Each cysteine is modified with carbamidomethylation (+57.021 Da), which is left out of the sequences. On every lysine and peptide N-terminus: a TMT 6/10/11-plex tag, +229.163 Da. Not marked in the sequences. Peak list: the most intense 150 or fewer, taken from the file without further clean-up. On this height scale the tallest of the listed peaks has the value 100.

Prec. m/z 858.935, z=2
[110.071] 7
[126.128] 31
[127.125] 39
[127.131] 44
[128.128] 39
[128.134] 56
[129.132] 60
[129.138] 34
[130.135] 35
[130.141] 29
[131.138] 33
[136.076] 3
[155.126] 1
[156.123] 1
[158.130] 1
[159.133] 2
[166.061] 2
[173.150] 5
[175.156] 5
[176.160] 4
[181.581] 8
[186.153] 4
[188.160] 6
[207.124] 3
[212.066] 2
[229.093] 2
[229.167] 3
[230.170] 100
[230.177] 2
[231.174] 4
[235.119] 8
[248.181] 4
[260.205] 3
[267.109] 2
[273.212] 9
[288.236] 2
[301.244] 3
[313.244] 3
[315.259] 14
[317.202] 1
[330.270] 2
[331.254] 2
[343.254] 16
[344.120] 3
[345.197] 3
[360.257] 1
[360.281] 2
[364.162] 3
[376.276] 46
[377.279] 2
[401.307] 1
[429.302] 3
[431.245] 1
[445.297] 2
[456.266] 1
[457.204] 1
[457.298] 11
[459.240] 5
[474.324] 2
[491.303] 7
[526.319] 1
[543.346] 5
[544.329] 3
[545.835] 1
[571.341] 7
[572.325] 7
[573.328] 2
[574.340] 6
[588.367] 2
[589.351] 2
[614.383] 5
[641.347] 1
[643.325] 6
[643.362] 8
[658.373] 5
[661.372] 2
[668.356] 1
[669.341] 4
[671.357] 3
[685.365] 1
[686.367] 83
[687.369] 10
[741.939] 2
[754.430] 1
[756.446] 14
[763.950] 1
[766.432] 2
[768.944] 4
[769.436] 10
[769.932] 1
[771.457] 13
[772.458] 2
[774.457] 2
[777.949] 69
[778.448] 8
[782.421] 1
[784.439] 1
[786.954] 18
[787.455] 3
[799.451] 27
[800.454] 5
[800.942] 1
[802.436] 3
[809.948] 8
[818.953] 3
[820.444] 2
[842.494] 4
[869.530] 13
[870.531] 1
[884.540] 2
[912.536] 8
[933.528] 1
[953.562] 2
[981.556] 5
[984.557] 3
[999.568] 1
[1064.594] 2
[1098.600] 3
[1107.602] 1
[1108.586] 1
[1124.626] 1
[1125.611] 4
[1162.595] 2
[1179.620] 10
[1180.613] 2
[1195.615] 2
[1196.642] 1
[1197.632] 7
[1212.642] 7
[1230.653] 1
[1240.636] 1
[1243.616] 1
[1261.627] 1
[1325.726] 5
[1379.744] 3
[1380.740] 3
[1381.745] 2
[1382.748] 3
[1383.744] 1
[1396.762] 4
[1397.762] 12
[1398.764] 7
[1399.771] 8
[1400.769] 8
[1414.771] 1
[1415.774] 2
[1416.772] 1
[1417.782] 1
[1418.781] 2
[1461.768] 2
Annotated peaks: reporter (126.13) | reporter (127.13) | reporter (127.13) | reporter (128.13) | reporter (128.13) | reporter (129.13) | reporter (129.14) | reporter (130.14) | reporter (130.14) | reporter (131.14) | whole tag (230.17) | whole tag M+1 (231.17) | a1 (315.26) | b1 (343.25) | NND internal (344.12) | y1 (376.28) | y1 M+1 (377.28) | a2 (429.30) | NNDI internal (457.20) | b2 (457.30) | y2 (491.30) | a3 (543.35) | b3 (571.34) | y3-CH4SO (574.34) | a4 (658.37) | b4-H2O (668.36) | b4-NH3 (669.34) | b4 (686.37) | b4 M+1 (687.37) | a5 (771.46) | a5 M+1 (772.46) | b5-NH3 (782.42) | b5 (799.45) | b5 M+1 (800.45) | p-H3PO4²⁺ (809.95) | y5-H3PO4 (820.44) | a6 (884.54) | b6 (912.54) | y6-H3PO4 (933.53) | b7-H3PO4 (981.56) | y8-H3PO4 (1162.60) | b9-H3PO4 (1243.62)
ID: LNNDILS(ph)M(ox)DK
Match confidence: 0.99
Theoretical neutral mass: 1715.8571 Da | Explained intensity: 64% | Cleavages seen: 8 of 9 | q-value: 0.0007 | Taxon: Plasmodium falciparum | Stretches of unproven order: S7-M8

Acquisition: The sample was prepared from Plasmodium falciparum 3D7. Experimental condition: strain: 3D7 DiCre PP7-HA:loxP; material: schizonts (saponin-lysed parasite pellet); medium: RPMI 1640 with Albumax II in human erythrocytes; extract: SMOAC phosphopeptide enrichment, basic reversed-phase fractionation; tmt channels: vehicle (DMSO) vs rapamycin-induced PP7 disruption, 5 each; fraction: fraction 4. The proteins had been digested by trypsin. Fragmentation was carried out by HCD, with Orbitrap Eclipse as the instrument.